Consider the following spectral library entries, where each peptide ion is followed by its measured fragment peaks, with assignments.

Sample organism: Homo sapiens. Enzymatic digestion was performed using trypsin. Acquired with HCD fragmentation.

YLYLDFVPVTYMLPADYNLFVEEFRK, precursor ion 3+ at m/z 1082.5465
<peaks>
119.049 ... 84
120.081 ... 139 [immonium F]
136.076 ... 934 [immonium Y]
169.133 ... 137 [internal-VP-CO]
197.128 ... 115 [internal-VP]
204.138 ... 43
219.149 ... 63 [internal-FV-CO]
235.108 ... 96 [internal-DF-CO]
237.122 ... 83 [internal-TY-CO]
247.144 ... 49 [internal-FV]
249.159 ... 999 [a2]
263.102 ... 108 [internal-DF]
265.118 ... 110 [internal-TY]
277.154 ... 735 [b2]
280.166 ... 219 [internal-PVT-H2O]
284.123 ... 46 [internal-PAD]
298.176 ... 165 [internal-PVT]
303.208 ... 46
322.187 ... 44
331.202 ... 51
346.176 ... 51 [y5-NH3(2+)]
362.170 ... 106 [internal-DFV]
367.201 ... 56
376.184 ... 65 [internal-LDF]
378.147 ... 51 [internal-TYM-H2O]
392.181 ... 283 [internal-YLD]
395.197 ... 138
396.157 ... 99 [internal-TYM]
410.206 ... 64
440.217 ... 230 [b3]
441.215 ... 56
443.228 ... 103
450.282 ... 82 [y3]
461.239 ... 129 [internal-PVTY]
491.233 ... 44
494.228 ... 52
509.240 ... 44 [internal-TYML]
511.256 ... 47
516.281 ... 112
525.235 ... 55
539.249 ... 64 [internal-YLDF]
564.284 ... 44
574.265 ... 72
579.326 ... 83 [y4]
592.279 ... 179 [internal-PVTYM]
607.314 ... 51
622.321 ... 46
638.316 ... 80
668.326 ... 44 [b5]
677.370 ... 57
687.353 ... 72
705.362 ... 132 [internal-PVTYML]
708.365 ... 75 [y5]
801.379 ... 44
807.438 ... 66 [y6]
814.409 ... 65 [y13(2+)]
954.506 ... 91 [y7]
1067.579 ... 49 [y8]
1166.598 ... 58 [y19(2+)]
1216.610 ... 46
1344.696 ... 125 [y10]
1499.719 ... 68
1627.812 ... 483 [y13]
1740.897 ... 83 [y14]
</peaks>
How sure: confident, 99%

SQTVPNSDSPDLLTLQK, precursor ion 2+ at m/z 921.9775
<peaks>
120.081 ... 48
173.129 ... 32
175.118 ... 16
181.061 ... 16
190.195 ... 17
207.112 ... 17
212.104 ... 36 [internal-PN]
216.098 ... 421 [b2]
264.409 ... 18
273.119 ... 34
275.170 ... 22 [y2]
282.108 ... 29
294.952 ... 30
299.135 ... 849 [b3-H2O]
304.128 ... 29
313.028 ... 18
317.146 ... 336 [b3]
319.173 ... 35
370.210 ... 134
371.204 ... 20
372.187 ... 24
380.192 ... 23
388.217 ... 33
398.203 ... 533 [b4-H2O]
414.163 ... 99 [internal-PNSD]
416.215 ... 84 [b4]
447.255 ... 32
454.969 ... 18
489.307 ... 102 [y4]
523.264 ... 24
542.016 ... 22
580.275 ... 25
602.387 ... 41 [y5]
637.307 ... 106
705.866 ... 43 [y13-NH3(2+)]
708.345 ... 45
708.943 ... 35
714.375 ... 304 [y13(2+)]
715.480 ... 46 [y6]
763.911 ... 44 [y14(2+)]
764.401 ... 35
765.364 ... 214
793.382 ... 89
807.364 ... 30
808.379 ... 27
809.378 ... 37
825.379 ... 30
879.920 ... 22
912.442 ... 92
927.555 ... 123 [y8]
939.464 ... 59
945.434 ... 33
999.470 ... 30
1014.589 ... 125 [y9]
1056.493 ... 37
1113.500 ... 37
1170.535 ... 78
1216.635 ... 72 [y11]
1227.559 ... 66
1281.649 ... 28
1284.571 ... 109
1410.708 ... 32 [y13-NH3]
1427.738 ... 999 [y13]
1609.610 ... 29
</peaks>
How sure: confident, 99%

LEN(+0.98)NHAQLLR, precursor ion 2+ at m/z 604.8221
<peaks>
110.071 ... 235 [immonium H]
120.081 ... 56
124.039 ... 87
129.102 ... 158
130.086 ... 85
136.075 ... 68
147.113 ... 128
158.092 ... 55 [y1-NH3]
175.119 ... 468 [y1]
178.133 ... 75
188.037 ... 52
205.064 ... 63
209.103 ... 67 [internal-HA]
215.139 ... 368 [a2]
221.102 ... 46
227.066 ... 44
243.133 ... 151 [b2]
252.108 ... 52 [internal-NH]
267.109 ... 45
271.176 ... 67 [y2-NH3]
274.187 ... 42
288.202 ... 138 [y2]
313.186 ... 50 [internal-AQL]
318.147 ... 81
358.161 ... 77 [b3]
367.135 ... 74 [internal-N(+0.98)NH]
369.224 ... 326 [y6(2+)]
400.213 ... 49
401.286 ... 155 [y3]
409.218 ... 144
417.732 ... 86 [y7-NH3(2+)]
426.245 ... 161 [y7(2+)]
466.243 ... 41
475.244 ... 105 [y8-NH3(2+)]
483.758 ... 216 [y8(2+)]
512.317 ... 45 [y4-NH3]
529.345 ... 345 [y4]
530.761 ... 117
539.274 ... 191 [y9-H2O(2+)]
539.767 ... 119 [y9-NH3(2+)]
548.279 ... 307 [y9(2+)]
553.274 ... 44
553.763 ... 44
564.244 ... 60
581.267 ... 169 [a5]
587.315 ... 61
596.308 ... 157 [p-NH3(2+)]
600.382 ... 999 [y5]
609.260 ... 101 [b5]
627.299 ... 55
679.317 ... 43
680.301 ... 70 [b6]
691.306 ... 177
737.440 ... 359 [y6]
778.339 ... 112
808.357 ... 95 [b7]
838.314 ... 43
851.483 ... 254 [y7]
891.419 ... 41
921.438 ... 78 [b8]
949.487 ... 89 [y8-NH3]
966.509 ... 437 [y8]
1078.530 ... 53 [y9-NH3]
1095.553 ... 145 [y9]
</peaks>
How sure: confident, 99%

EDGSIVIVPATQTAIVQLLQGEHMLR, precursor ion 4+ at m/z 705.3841
<peaks>
101.072 ... 106 [immonium Q]
104.053 ... 66 [immonium M]
120.081 ... 134
129.103 ... 64
141.103 ... 70 [internal-PA-CO]
147.113 ... 67
159.092 ... 83
169.098 ... 115 [internal-PA]
175.119 ... 106 [y1]
185.165 ... 120 [internal-IV-CO]
201.124 ... 62 [internal-SI]
213.160 ... 124 [internal-IV]
228.134 ... 67 [internal-VQ]
258.146 ... 57 [internal-GSI]
270.146 ... 64 [internal-PAT]
290.212 ... 999
353.110 ... 65
371.120 ... 119 [b4-H2O]
398.203 ... 67 [internal-PATQ]
404.734 ... 56
433.245 ... 124
438.199 ... 65
466.194 ... 89
472.241 ... 59
484.205 ... 141 [b5-H2O]
489.788 ... 58
502.216 ... 65 [b5]
522.224 ... 53
552.277 ... 53
556.307 ... 65 [y4]
570.289 ... 81 [internal-PATQTA]
583.273 ... 178 [b6-H2O]
601.284 ... 172 [b6]
646.352 ... 103
662.366 ... 72 [y11(2+)]
663.364 ... 117
669.365 ... 135 [y18(3+)]
683.373 ... 70
696.355 ... 80 [b7-H2O]
714.368 ... 79 [b7]
737.368 ... 75
742.367 ... 181 [y6]
745.422 ... 56 [y13-H2O(2+)]
754.926 ... 53
804.948 ... 63 [y14(2+)]
808.404 ... 100
858.477 ... 161
860.469 ... 55 [y15-NH3(2+)]
870.426 ... 202 [y7]
879.443 ... 57
899.428 ... 353
911.495 ... 54
919.505 ... 61 [y16(2+)]
932.437 ... 53
983.512 ... 170 [y8]
994.543 ... 84 [y18-H2O(2+)]
995.041 ... 119 [y18-NH3(2+)]
1003.548 ... 198 [y18(2+)]
1038.421 ... 91
1096.594 ... 117 [y9]
1137.494 ... 58
1224.653 ... 139 [y10]
1323.724 ... 111 [y11]
1436.800 ... 54 [y12]
</peaks>
How sure: confident, 99%

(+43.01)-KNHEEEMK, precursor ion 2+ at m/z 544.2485
<peaks>
104.054 ... 60 [immonium M]
110.072 ... 72 [immonium H]
127.088 ... 124
129.103 ... 388 [y1-H2O]
130.087 ... 160 [y1-NH3]
144.114 ... 14 [a1]
147.114 ... 280 [y1]
175.120 ... 64
194.646 ... 79
226.121 ... 18
241.131 ... 14
243.147 ... 15
252.099 ... 18
267.110 ... 14 [internal-HE]
269.126 ... 63 [b2-NH3]
278.155 ... 274 [y2]
286.153 ... 19 [b2]
331.258 ... 16
345.274 ... 17
375.226 ... 48
380.206 ... 16
387.207 ... 18
389.189 ... 31 [y3-H2O]
393.252 ... 50
401.677 ... 124 [y6(2+)]
406.184 ... 36 [b3-NH3]
407.197 ... 14 [y3]
423.264 ... 101
450.186 ... 39 [y7-NH3(2+)]
458.698 ... 82 [y7(2+)]
474.296 ... 62
505.226 ... 16
505.725 ... 19
513.741 ... 17
514.233 ... 152
517.259 ... 999
518.217 ... 21
522.746 ... 444
525.197 ... 43 [internal-HEEE]
526.729 ... 34
527.223 ... 102
535.736 ... 380 [p-NH3(2+)]
552.306 ... 35
561.329 ... 19
631.345 ... 134
638.293 ... 17
639.239 ... 17
656.238 ... 15
664.275 ... 15 [b5-NH3]
665.286 ... 78 [y5]
681.297 ... 17 [b5]
695.342 ... 15
750.312 ... 18
767.336 ... 115
776.289 ... 34
793.315 ... 103 [b6-NH3]
802.347 ... 215 [y6]
810.345 ... 85 [b6]
881.351 ... 14
898.379 ... 77 [y7-H2O]
899.371 ... 21 [y7-NH3]
916.390 ... 109 [y7]
924.365 ... 16 [b7-NH3]
927.357 ... 18
</peaks>
How sure: confident, 99%